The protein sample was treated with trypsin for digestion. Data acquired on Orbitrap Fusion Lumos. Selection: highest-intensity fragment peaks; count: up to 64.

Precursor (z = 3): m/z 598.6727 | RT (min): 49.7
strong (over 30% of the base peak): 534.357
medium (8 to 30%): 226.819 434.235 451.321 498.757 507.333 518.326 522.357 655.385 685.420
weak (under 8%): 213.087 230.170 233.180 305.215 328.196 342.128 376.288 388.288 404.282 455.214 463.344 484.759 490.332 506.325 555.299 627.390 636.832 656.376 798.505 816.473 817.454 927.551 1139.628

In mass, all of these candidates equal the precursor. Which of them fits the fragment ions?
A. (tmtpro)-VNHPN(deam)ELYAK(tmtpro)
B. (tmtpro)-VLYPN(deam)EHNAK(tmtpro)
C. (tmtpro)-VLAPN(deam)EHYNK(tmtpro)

Choose A, (tmtpro)-VNHPN(deam)ELYAK(tmtpro). The matched b and y ions number 14 for A, 4 for B and 2 for C.

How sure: confident
Identified fragments: 305.215 tag ion, 328.196 b3++, 342.128 int PN(deam)E, 376.288 a1, 404.282 b1, 434.235 b5++, 451.321 y1, 455.214 int PN(deam)EL, 490.332 a2, 498.757 b6++, 518.326 b2, 522.357 y2, 555.299 b7++, 627.390 a3, 636.832 b8++, 655.385 b3, 685.420 y3, 798.505 y4, 927.551 y5, 1139.628 y7